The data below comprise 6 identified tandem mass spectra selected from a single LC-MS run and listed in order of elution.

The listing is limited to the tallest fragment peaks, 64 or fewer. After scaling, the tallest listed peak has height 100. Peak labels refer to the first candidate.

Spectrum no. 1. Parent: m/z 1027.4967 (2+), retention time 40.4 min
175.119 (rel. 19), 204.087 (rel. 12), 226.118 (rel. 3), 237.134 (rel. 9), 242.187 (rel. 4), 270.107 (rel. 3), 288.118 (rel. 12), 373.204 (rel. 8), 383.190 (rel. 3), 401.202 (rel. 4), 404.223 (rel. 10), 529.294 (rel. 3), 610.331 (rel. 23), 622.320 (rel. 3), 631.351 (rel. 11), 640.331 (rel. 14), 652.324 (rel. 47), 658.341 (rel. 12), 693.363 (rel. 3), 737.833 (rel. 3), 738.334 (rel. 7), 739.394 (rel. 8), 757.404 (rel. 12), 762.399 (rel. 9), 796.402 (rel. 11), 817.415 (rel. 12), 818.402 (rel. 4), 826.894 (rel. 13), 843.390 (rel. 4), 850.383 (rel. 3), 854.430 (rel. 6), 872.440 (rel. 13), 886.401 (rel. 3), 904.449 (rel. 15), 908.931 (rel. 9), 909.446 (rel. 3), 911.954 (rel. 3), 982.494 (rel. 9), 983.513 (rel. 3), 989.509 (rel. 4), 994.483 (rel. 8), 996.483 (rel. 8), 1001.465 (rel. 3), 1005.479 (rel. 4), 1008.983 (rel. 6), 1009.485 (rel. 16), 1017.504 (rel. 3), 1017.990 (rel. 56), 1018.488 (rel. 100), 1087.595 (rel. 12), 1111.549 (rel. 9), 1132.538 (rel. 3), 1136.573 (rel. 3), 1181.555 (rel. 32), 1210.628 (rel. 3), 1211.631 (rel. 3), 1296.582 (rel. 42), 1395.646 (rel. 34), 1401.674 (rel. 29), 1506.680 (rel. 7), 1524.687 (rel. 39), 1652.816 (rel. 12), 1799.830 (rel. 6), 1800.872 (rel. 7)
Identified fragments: y1 +R 175.119; y4 +GTA 404.223; y6 +NL 631.351; y8 +GE 817.415; y9 +S 904.449; y10 +N 1018.488; y11 +Y 1181.555; y12 +D 1296.582; y13 +V 1395.646; y14 +E 1524.687; y15++ +K 826.894; y17++ +GL 911.954; b3 +ETG 288.118; b4 +L 401.202; b5 +K 529.294; b6 +E 658.341; b7 +V 757.404; b8 +D 872.440; y10-NH3 1001.465; y14-H2O 1506.680; b3-H2O 270.107; b4-H2O 383.190; b6-H2O 640.331; b7-H2O 739.394; b8-H2O 854.430; precursor-H2O++ 1017.990; int LK 242.187
Interpretation: ETGLKEVDYNSGENLGTAR with an M+1 precursor
Match probability: 0.99
Molecular formula: C85H137N25O34
Explained intensity: 61%
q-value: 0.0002

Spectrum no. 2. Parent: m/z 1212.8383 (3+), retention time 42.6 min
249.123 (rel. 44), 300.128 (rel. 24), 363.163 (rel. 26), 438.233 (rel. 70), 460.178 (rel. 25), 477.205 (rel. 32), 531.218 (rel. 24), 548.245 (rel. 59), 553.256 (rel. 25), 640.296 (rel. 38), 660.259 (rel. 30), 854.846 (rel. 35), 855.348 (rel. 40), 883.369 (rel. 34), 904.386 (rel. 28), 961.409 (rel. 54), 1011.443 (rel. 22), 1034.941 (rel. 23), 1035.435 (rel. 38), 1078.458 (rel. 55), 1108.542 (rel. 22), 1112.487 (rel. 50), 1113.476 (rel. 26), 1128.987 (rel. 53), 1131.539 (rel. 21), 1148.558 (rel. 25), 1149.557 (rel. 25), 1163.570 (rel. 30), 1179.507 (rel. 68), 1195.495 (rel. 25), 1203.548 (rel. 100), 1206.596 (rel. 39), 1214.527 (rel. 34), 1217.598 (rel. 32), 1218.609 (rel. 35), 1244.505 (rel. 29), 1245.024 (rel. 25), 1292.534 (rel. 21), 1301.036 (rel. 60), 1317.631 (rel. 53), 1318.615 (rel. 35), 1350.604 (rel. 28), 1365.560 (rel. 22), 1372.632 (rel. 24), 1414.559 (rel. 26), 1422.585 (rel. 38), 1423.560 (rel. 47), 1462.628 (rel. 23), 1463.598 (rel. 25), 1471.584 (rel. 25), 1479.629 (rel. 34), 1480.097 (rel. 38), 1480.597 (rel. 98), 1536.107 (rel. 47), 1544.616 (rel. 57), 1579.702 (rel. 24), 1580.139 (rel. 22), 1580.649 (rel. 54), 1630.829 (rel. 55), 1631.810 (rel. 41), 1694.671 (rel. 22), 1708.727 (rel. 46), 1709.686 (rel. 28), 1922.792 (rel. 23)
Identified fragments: y3 +YQK 438.233; y4 +D 553.256; y5 +S 640.296; y7 +NE 883.369; y8 +Q 1011.443; y9 +T 1112.487; y11 +HT 1350.604; y12 +E 1479.629; y14 +ND 1708.727; y14++ 854.846; y15++ +V 904.386; y16++ +N 961.409; y17++ +F 1034.941; y18++ +S 1078.458; y19++ +T 1128.987; y20++ +T 1179.507; y22++ +NE 1301.036; y23++ +E 1365.560; y24++ +N 1422.585; y25++ +D 1480.097; y26++ +E 1544.616; y27++ +A 1580.139; b2 +TF 249.123; b3 +N 363.163; b4 +N 477.205; b5 +A 548.245; b13 1480.597; y12-NH3 1462.628; y22-NH3++ 1292.534; y25-NH3++ 1471.584; y26-NH3++ 1536.107; b4-NH3 460.178; b5-NH3 531.218; b6-NH3 660.259; int NNA 300.128; y14++ isotope 855.348; y17++ isotope 1035.435; y27++ isotope 1580.649
Interpretation: TFNNAEDNENETTSFNVNDEHTTQNESDYQK with an M+1 precursor
Match probability: 0.98
Molecular formula: C148H215N43O65
Explained intensity: 63%
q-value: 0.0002

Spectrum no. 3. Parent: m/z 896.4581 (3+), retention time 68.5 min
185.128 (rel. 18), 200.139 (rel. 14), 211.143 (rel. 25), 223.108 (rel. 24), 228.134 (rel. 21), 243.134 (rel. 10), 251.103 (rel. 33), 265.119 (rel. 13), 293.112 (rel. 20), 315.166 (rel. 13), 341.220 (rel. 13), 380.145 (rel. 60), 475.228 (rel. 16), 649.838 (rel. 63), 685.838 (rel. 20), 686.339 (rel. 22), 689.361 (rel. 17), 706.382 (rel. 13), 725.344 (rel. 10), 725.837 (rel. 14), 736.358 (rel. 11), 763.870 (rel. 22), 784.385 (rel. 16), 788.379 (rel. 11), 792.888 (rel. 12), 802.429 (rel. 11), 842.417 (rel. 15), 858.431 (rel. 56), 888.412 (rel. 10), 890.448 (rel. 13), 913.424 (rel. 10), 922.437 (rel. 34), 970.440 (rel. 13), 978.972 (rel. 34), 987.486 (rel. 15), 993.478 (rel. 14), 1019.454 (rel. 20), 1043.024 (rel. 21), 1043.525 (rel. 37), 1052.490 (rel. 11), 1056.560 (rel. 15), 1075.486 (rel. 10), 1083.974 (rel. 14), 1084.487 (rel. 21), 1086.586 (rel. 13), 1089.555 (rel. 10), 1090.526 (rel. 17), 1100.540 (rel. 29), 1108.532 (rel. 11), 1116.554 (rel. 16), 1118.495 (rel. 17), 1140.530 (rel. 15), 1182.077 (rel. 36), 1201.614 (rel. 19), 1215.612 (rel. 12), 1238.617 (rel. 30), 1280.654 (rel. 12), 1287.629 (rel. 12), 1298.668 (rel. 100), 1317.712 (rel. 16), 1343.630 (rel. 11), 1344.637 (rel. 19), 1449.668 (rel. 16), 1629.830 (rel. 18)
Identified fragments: y6 736.358; y11++ 685.838; y13++ +VD 792.888; y14++ +V 842.417; y15++ +C[Carbamidomethyl] 922.437; y16++ +L 978.972; y17++ +K 1043.024; y18++ +D 1100.540; y19++ +Y 1182.077; y19+++ 788.379; y20++ +I 1238.617; y21+++ +P 858.431; b2 +IP 211.143; y13-NH3++ 784.385; y15-H2O++ 913.424; b11-H2O 1298.668; b11-H2O++ 649.838; precursor-NH3+++ 890.448; y11++ isotope 686.339; y17++ isotope 1043.525
Interpretation: IPIYDKLC[Carbamidomethyl]VVDSVYERPEAYTR with an M+1 precursor
Match probability: 0.90
Molecular formula: C121H188N30O37S
Explained intensity: 45%
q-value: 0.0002

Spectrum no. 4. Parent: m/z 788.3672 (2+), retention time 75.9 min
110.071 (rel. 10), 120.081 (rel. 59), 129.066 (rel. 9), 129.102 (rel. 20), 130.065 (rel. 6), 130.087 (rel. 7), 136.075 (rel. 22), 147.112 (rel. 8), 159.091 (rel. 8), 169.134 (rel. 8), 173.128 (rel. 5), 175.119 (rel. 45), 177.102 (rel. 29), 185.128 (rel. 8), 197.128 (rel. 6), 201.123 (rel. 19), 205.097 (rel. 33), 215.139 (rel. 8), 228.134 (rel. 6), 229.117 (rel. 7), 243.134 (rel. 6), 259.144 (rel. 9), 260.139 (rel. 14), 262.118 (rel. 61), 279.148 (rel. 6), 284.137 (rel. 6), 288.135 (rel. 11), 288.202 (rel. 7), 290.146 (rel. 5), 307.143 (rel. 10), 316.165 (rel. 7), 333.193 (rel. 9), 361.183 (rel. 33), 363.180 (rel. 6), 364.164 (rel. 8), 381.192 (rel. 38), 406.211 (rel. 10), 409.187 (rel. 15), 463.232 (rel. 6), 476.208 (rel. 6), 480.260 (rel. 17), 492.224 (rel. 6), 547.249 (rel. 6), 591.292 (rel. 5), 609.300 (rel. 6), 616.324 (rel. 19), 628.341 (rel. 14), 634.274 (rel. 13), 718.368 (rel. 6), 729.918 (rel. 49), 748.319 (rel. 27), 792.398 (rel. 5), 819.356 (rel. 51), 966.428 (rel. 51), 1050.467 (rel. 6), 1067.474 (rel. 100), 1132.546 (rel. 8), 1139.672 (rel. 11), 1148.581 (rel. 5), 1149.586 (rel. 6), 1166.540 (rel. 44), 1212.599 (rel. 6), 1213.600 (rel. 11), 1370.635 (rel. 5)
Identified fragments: y1 +R 175.119; y2 +D 290.146; y3 +A 361.183; y4 +D 476.208; y5 +A 547.249; y6 +S 634.274; y7 +N 748.319; y8 +A 819.356; y9 +F 966.428; y10 +T 1067.474; y11 +V 1166.540; y13 +GF 1370.635; b2 +GF 205.097; b3 +G 262.118; b4 +F 409.187; b6 +VT 609.300; b6-H2O 591.292; a2 177.102; a4 381.192; int VT-CO 173.128; int VT 201.123; immonium F 120.081
Interpretation: GFGFVTFANSADADR with an M+1 precursor
Match probability: 0.99
Molecular formula: C70H99N19O23
Explained intensity: 61%
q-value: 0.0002

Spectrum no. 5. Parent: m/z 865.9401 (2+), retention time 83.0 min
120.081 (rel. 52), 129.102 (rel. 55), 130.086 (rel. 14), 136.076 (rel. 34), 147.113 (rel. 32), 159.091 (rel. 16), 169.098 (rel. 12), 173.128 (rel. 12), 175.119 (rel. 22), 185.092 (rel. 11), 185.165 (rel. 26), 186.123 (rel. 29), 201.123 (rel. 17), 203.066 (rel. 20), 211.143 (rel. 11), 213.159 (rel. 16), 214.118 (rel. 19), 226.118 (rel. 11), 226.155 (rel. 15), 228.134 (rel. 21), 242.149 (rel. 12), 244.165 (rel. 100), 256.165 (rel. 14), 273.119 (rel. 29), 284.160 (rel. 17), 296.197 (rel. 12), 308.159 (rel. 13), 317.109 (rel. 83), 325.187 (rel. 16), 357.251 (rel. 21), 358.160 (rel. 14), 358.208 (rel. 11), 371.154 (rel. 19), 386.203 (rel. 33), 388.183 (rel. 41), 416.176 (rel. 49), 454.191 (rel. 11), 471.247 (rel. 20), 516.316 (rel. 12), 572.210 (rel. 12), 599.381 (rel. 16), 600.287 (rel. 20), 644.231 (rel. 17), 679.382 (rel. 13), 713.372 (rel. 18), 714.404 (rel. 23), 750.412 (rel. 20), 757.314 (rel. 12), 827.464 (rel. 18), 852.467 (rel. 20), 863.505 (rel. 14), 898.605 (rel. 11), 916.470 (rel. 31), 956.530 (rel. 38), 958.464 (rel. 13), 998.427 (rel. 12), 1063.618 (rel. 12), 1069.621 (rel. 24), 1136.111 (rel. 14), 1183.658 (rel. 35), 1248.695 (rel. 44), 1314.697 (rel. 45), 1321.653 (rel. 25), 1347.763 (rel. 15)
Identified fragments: y1 +K 147.113; y2 +P 244.165; y3 +I 357.251; y5 +LE 599.381; y6 +D 714.404; y8 +EI 956.530; y9 +L 1069.621; y10 +N 1183.658; y11 +M 1314.697; b2 +SD 203.066; b3 +N 317.109; b4 +V 416.176; y1-H2O 129.102; y1-NH3 130.086; y2-H2O 226.155; b6-NH3 644.231; b7-NH3 757.314; a4 388.183; int EID 358.160; int LEID 471.247
Interpretation: SDNVMNLEIDLEIPK with an M+1 precursor
Match probability: 0.99
Molecular formula: C74H124N18O27S
Explained intensity: 45%
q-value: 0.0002

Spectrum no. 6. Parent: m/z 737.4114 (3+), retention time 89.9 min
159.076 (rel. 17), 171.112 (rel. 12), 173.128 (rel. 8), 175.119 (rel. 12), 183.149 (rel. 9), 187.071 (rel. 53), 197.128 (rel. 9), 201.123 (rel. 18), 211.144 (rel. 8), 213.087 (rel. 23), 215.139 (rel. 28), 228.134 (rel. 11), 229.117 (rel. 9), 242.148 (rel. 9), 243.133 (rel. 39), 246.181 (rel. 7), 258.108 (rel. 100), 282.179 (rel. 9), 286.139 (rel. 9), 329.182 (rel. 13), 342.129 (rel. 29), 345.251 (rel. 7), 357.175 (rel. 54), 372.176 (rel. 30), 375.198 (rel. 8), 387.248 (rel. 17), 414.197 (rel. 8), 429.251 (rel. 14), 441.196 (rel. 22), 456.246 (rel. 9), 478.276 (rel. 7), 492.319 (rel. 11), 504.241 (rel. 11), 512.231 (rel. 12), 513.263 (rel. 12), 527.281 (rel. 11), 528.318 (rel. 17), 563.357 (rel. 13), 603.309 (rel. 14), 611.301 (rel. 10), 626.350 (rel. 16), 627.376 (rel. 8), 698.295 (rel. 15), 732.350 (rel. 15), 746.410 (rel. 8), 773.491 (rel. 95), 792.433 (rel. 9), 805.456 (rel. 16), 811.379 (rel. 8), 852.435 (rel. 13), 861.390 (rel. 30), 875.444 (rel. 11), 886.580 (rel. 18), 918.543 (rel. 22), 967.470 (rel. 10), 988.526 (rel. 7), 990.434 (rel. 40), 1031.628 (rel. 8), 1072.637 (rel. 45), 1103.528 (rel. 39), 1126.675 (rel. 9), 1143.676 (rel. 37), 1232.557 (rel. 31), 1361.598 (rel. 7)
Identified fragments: y2 +VK 246.181; y3 +V 345.251; y3++ 173.128; y4 +F 492.319; y5 +A 563.357; y5++ 282.179; y7 +PI 773.491; y7++ 387.248; y8 +L 886.580; y10 +GE 1072.637; y11 +A 1143.676; y15++ 792.433; b2 +DA 187.071; b3 +A 258.108; b4 +V 357.175; b5 +V 456.246; b6 +G 513.263; b7 +L 626.350; b10 +PDE 967.470; y10-NH3++ 528.318; a2 159.076; a4 329.182; int AV 171.112; int LP-CO 183.149; int EV-CO 201.123; int LP 211.144; int PD 213.087; int EL-CO 215.139; int VAG 228.134; int EV 229.117; int AAV 242.148; int EL 243.133; int PDE 342.129; int PIAF 429.251; int PDEV 441.196; int PDEVA 512.231
Interpretation: DAAVVGLPDEVAGELPIAFVVK with an M+1 precursor
Match probability: 0.99
Molecular formula: C102H165N23O31
Explained intensity: 66%
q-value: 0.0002

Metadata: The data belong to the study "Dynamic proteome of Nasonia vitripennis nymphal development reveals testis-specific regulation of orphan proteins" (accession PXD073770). The sample was prepared from Nasonia vitripennis. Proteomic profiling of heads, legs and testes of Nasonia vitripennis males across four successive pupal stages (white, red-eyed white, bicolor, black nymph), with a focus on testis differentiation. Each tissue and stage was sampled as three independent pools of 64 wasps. Digested with trypsin. MS/MS acquired on Q Exactive HF.